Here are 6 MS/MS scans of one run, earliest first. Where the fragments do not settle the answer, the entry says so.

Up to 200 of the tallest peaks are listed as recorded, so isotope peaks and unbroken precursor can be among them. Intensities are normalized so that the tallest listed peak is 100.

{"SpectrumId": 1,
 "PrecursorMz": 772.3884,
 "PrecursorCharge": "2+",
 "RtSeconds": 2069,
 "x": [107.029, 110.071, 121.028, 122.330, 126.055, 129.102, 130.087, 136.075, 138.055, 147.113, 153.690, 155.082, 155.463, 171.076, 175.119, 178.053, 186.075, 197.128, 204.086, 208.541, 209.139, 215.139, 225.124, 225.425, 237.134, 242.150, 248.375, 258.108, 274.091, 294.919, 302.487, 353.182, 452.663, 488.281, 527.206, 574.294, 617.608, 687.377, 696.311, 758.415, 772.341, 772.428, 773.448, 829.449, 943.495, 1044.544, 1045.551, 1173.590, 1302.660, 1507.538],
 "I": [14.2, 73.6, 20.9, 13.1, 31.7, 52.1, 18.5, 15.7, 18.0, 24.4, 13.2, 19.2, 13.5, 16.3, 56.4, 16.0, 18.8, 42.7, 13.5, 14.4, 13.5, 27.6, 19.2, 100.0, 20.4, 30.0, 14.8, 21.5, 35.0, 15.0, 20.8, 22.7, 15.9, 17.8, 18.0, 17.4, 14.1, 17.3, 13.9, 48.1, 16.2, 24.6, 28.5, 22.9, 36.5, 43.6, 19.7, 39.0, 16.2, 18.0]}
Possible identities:
* ELQETNAALQD(cam)VR, 0.70
Assigned peaks: y1 = 175.119; y4 = 574.294; y5 = 687.377; y6 = 758.415; y7 = 829.449; y8 = 943.495; y9 = 1044.544; y10 = 1173.590; b2-H2O = 225.124; b3-H2O = 353.182; a2 = 215.139; y9 iso1 = 1045.551

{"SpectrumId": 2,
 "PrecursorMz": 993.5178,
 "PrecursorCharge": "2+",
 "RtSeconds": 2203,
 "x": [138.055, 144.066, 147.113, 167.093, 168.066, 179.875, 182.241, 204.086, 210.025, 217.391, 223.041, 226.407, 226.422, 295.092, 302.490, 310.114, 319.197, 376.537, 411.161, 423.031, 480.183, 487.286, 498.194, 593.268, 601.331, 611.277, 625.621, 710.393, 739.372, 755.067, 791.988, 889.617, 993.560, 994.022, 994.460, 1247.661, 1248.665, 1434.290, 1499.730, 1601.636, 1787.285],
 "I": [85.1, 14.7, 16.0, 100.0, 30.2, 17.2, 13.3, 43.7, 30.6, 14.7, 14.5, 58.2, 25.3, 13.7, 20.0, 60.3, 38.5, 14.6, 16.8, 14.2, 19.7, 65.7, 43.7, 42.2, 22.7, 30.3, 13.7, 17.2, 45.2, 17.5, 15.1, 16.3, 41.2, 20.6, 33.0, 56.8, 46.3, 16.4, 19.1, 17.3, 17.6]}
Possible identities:
* (cam)-HDTSLKPISVSYNPATAK, 0.70
Assigned peaks: y1 = 147.113; y3 = 319.197; y5 = 487.286; y6 = 601.331; y12 = 1247.661; b2 = 310.114; b3 = 411.161; b4 = 498.194; b5 = 611.277; b6 = 739.372; b4-H2O = 480.183; b5-H2O = 593.268; a1 = 167.093; y12 iso1 = 1248.665

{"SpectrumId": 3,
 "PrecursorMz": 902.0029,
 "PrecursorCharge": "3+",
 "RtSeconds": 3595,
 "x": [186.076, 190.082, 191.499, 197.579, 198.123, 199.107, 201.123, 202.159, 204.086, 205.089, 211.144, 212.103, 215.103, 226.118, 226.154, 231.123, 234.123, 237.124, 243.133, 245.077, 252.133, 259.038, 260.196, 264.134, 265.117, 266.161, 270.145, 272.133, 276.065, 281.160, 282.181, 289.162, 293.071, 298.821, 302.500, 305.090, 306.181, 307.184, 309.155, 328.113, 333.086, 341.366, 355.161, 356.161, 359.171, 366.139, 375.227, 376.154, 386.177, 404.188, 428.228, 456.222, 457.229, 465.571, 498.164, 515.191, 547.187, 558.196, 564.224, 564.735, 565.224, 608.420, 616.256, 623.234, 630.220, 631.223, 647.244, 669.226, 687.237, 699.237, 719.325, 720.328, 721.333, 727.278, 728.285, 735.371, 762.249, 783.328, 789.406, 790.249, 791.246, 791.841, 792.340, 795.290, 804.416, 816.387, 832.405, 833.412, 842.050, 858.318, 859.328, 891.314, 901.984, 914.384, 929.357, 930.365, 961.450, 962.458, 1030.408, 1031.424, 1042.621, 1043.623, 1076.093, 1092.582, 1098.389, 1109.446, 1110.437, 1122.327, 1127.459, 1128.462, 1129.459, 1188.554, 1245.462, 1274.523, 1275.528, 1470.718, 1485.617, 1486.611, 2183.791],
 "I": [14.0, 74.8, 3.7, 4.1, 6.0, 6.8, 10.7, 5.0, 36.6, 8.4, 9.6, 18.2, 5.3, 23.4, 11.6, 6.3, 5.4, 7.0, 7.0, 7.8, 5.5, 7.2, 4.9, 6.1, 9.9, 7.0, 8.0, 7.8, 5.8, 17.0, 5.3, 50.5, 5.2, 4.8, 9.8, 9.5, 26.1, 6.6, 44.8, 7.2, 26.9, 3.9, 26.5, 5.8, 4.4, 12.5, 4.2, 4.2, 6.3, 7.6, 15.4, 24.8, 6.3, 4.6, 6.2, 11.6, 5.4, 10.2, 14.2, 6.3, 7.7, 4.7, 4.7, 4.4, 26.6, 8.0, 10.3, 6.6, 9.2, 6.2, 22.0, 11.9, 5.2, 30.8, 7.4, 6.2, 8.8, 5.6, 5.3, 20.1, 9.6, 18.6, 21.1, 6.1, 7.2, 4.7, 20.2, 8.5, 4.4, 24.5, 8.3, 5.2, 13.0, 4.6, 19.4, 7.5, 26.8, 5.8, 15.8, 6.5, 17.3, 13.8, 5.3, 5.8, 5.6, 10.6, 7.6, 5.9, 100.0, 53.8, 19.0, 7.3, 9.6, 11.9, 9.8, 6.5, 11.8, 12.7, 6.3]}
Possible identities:
* (cam)-DC(cam)PQEC(cam)DC(cam)PPNFPTAMYC(cam)DNR, 0.65
Assigned peaks: y2 = 289.162; y3 = 404.188; y4 = 564.224; y5 = 727.278; y6 = 858.318; y7 = 929.357; y8 = 1030.408; y9 = 1127.459; y10 = 1274.523; y12 = 1485.617; y13²⁺ = 791.841; b2 = 333.086; b4 = 558.196; b5 = 687.237; b8 = 1122.327; y2-NH3 = 272.133; y3-H2O = 386.177; y4-NH3 = 547.187; y9-H2O = 1109.446; y13-NH3²⁺ = 783.328; b5-H2O = 669.226; a2 = 305.090; internal-PTA-H2O = 252.133; internal-PTA = 270.145; internal-PPN = 309.155; internal-PQE = 355.161; internal-PNF = 359.171; internal-PPNF = 456.222; internal-C(cam)PQE = 515.191; internal-PQEC(cam)D = 630.220; internal-PQEC(cam)DC(cam) = 790.249; internal-PQE iso1 = 356.161; internal-PPNF iso1 = 457.229; y4 iso1 = 565.224; internal-PQEC(cam)D iso1 = 631.223; y5 iso1 = 728.285; internal-PQEC(cam)DC(cam) iso1 = 791.246; y13²⁺ iso1 = 792.340; y6 iso1 = 859.328; y7 iso1 = 930.365; y9 iso1 = 1128.462; y9 iso2 = 1129.459; y10 iso1 = 1275.528; y12 iso1 = 1486.611

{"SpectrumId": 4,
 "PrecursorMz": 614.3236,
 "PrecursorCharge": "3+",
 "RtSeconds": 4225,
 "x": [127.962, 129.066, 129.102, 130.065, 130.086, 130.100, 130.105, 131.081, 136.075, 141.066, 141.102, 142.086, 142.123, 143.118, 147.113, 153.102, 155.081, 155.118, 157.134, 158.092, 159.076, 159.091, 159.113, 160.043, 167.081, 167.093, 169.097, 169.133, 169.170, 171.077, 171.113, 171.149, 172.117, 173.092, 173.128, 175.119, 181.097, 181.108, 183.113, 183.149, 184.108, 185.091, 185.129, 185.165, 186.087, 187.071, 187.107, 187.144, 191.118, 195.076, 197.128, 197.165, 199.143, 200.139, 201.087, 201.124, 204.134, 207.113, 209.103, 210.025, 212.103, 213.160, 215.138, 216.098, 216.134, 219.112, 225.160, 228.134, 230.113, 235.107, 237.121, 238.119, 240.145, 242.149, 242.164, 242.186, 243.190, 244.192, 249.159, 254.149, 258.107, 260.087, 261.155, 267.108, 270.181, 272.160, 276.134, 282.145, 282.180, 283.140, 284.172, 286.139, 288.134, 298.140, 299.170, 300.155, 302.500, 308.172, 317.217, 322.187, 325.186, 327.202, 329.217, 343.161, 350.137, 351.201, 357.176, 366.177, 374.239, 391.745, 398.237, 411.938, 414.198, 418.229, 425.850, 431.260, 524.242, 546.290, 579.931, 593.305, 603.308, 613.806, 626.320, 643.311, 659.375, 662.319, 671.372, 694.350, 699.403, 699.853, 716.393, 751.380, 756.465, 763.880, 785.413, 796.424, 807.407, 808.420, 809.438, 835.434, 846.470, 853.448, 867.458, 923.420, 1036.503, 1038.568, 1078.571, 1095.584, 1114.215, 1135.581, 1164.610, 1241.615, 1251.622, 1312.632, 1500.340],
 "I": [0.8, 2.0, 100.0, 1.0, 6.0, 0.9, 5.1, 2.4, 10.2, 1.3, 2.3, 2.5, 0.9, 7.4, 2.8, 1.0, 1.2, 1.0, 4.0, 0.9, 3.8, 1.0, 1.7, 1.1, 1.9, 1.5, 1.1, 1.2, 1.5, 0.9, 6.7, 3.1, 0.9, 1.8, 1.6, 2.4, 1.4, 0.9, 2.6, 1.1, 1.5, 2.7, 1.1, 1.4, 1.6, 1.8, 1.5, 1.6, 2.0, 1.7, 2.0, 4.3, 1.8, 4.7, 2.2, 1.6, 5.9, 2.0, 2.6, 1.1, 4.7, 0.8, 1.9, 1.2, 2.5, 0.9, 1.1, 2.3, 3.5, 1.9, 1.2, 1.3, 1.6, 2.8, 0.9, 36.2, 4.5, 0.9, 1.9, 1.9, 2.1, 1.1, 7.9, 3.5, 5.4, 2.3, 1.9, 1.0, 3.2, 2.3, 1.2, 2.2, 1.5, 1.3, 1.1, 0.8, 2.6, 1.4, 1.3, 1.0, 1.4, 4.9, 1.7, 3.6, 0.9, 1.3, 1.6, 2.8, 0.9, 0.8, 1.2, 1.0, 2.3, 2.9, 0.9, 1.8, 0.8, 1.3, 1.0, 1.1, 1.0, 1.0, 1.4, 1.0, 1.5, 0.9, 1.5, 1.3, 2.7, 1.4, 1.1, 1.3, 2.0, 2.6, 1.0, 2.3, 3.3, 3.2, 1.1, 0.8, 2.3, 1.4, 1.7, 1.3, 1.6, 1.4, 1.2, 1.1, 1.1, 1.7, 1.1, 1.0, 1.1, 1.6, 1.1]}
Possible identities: no reliable match

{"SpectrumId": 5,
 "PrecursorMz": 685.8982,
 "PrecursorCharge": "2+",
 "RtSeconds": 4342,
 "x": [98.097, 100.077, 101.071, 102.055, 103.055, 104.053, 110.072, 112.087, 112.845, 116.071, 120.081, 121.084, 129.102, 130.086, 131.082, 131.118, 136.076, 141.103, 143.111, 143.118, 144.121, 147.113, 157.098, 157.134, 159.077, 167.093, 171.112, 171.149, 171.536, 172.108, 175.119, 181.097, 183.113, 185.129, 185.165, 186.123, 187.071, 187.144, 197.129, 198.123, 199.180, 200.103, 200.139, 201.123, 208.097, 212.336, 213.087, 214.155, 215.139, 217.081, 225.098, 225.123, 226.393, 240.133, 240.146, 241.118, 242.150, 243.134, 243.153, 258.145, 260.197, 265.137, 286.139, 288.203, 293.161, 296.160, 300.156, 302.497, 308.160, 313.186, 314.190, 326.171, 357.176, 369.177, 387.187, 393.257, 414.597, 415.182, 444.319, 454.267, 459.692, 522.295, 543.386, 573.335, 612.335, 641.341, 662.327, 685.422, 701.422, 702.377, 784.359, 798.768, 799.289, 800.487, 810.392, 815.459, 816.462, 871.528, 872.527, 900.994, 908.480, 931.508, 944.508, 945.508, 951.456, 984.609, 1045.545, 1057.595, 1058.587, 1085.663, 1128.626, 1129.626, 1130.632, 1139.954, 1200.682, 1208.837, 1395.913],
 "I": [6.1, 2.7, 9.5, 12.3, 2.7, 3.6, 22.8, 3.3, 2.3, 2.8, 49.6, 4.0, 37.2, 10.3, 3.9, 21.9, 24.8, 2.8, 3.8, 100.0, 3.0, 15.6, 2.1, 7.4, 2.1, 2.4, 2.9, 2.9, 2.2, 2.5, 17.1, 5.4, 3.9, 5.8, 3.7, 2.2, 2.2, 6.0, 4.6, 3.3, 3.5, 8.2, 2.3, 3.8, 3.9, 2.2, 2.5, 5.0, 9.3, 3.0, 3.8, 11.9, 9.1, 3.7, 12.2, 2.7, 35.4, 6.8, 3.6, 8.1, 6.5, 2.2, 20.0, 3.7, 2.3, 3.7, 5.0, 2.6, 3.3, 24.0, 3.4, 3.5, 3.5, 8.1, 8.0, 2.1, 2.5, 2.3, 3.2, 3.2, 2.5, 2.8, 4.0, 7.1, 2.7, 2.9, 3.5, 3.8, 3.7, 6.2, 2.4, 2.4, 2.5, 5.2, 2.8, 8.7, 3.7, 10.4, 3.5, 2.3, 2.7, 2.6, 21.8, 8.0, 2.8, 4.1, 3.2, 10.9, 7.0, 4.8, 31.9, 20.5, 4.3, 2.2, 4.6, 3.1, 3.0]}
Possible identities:
* (cam)-LDTLAQEVALLK, 0.85
Chemical formula: C61H107N15O20; From protein: Tetranectin (CLEC3B, P05452)
Assigned peaks: y1 = 147.113; y2 = 260.197; y4 = 444.319; y5 = 543.386; y7 = 800.487; y8 = 871.528; y9 = 984.609; y10 = 1085.663; y11 = 1200.682; b1 = 171.112; b2 = 286.139; b3 = 387.187; y1-H2O = 129.102; y1-NH3 = 130.086; b3-H2O = 369.177; b7-H2O = 810.392; a1 = 143.118; a2 = 258.145; internal-EVA = 300.156; internal-LAQ = 313.186; internal-QEV = 357.176; imm Q = 101.071; imm E = 102.055; a1 iso1 = 144.121; internal-LAQ iso1 = 314.190; y8 iso1 = 872.527

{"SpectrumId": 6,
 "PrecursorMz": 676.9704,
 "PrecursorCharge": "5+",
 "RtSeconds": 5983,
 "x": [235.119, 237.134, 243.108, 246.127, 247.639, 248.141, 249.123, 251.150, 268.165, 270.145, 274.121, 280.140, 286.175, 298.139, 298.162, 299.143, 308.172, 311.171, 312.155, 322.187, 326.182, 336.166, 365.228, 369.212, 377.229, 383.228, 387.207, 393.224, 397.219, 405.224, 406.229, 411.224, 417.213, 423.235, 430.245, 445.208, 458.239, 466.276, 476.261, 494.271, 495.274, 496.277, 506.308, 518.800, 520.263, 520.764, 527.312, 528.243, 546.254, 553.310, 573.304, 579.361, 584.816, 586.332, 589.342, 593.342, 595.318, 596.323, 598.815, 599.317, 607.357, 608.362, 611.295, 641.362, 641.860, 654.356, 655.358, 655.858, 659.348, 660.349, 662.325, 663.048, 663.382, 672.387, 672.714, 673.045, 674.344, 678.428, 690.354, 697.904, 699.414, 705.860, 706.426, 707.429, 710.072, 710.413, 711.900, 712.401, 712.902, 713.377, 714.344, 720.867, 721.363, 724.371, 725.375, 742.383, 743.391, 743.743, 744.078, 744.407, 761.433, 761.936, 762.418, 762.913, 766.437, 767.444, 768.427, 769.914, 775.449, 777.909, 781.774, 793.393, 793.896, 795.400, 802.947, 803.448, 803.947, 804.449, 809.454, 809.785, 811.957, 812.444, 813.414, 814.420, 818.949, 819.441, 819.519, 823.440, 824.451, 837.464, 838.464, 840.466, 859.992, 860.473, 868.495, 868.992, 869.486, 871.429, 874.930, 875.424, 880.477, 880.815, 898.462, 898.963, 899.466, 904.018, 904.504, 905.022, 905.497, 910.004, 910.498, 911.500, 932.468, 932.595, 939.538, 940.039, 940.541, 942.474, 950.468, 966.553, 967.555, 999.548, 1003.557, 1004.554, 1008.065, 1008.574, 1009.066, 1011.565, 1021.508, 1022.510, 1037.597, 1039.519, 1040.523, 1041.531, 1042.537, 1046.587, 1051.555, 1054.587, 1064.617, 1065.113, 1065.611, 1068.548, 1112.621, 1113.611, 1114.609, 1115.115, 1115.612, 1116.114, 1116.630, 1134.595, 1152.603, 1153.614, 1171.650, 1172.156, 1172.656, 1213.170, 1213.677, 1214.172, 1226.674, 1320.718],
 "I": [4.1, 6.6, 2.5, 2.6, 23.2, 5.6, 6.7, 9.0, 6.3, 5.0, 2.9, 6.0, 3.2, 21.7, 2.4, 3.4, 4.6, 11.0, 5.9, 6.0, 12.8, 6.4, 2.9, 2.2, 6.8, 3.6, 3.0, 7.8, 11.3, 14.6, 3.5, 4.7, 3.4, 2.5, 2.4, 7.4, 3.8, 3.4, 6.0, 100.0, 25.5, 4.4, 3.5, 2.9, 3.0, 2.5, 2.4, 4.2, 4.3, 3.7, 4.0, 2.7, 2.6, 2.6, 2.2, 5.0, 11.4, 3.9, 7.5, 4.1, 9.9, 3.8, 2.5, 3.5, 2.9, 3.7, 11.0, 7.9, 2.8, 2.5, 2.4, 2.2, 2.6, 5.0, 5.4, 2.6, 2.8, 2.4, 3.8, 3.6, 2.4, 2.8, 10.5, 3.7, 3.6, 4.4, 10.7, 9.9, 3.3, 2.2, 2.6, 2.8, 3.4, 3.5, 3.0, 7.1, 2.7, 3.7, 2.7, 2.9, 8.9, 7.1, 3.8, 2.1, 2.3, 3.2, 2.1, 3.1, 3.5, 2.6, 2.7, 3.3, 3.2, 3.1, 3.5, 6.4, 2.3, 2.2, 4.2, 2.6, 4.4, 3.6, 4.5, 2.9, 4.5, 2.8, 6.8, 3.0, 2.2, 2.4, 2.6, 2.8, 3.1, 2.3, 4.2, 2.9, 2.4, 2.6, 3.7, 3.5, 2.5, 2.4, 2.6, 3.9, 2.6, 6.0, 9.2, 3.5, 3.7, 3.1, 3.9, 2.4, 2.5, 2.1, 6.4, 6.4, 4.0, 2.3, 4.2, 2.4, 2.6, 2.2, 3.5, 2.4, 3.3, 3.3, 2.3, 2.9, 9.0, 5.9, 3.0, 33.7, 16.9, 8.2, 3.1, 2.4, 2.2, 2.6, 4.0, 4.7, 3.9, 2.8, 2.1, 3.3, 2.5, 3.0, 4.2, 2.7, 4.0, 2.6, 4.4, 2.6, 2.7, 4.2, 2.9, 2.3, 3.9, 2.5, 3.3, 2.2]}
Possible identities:
* VDPVNFKLLSHC(cam)LLVTLAAHLPAEFTPAVHA, 0.90
Chemical formula: C157H246N40O41S; From protein: Hemoglobin subunit alpha (HBA1, P69905)
Assigned peaks: y3 = 326.182; y4 = 397.219; y5 = 494.271; y5²⁺ = 247.639; y6 = 595.318; y6²⁺ = 298.162; y7 = 742.383; y8 = 871.429; y9 = 942.474; y10 = 1039.519; y10²⁺ = 520.263; y11 = 1152.603; y16²⁺ = 823.440; y21²⁺ = 1134.595; b3 = 312.155; b4 = 411.224; b12²⁺ = 705.860; b14²⁺ = 818.949; b19²⁺ = 1046.587; b20³⁺ = 743.743; b21²⁺ = 1171.650; b23³⁺ = 837.464; b24³⁺ = 880.477; y3-H2O = 308.172; y7-H2O = 724.371; y10-H2O = 1021.508; b16-H2O²⁺ = 910.004; b16-NH3²⁺ = 910.498; a4 = 383.228; internal-PAV = 268.165; internal-TPA = 270.145; internal-AAH = 280.140; internal-TLA = 286.175; internal-PAE = 298.139; internal-PVN = 311.171; internal-AHL = 322.187; internal-TPAV = 369.212; internal-C(cam)LL = 387.207; internal-LAAH = 393.224; internal-PAVH = 405.224; internal-FTPA = 417.213; internal-PAEF = 445.208; internal-PVNF = 458.239; internal-PAEFT = 546.254; internal-PVNFK = 586.332; internal-PVNFKL = 699.414; y5²⁺ iso1 = 248.141; internal-PAE iso1 = 299.143; internal-PAVH iso1 = 406.229; y5 iso1 = 495.274; y5 iso2 = 496.277; y10²⁺ iso1 = 520.764; y6 iso1 = 596.323; y7-H2O iso1 = 725.375; y7 iso1 = 743.391; b20³⁺ iso1 = 744.078; b20³⁺ iso2 = 744.407; b24³⁺ iso1 = 880.815; y10-H2O iso1 = 1022.510; y10 iso1 = 1040.523; y10 iso2 = 1041.531; y10 iso3 = 1042.537; y11 iso1 = 1153.614; b21²⁺ iso1 = 1172.156; b21²⁺ iso2 = 1172.656

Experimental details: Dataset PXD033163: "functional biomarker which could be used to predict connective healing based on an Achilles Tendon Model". In terms of species, the sample is from Homo sapiens. Sample details: material: Achilles tendon biopsy; clinical group: acute Achilles tendon rupture; method: C18 nanoLC, Q Exactive HF, data-dependent HCD. Digestion: trypsin. The fragments were produced by HCD.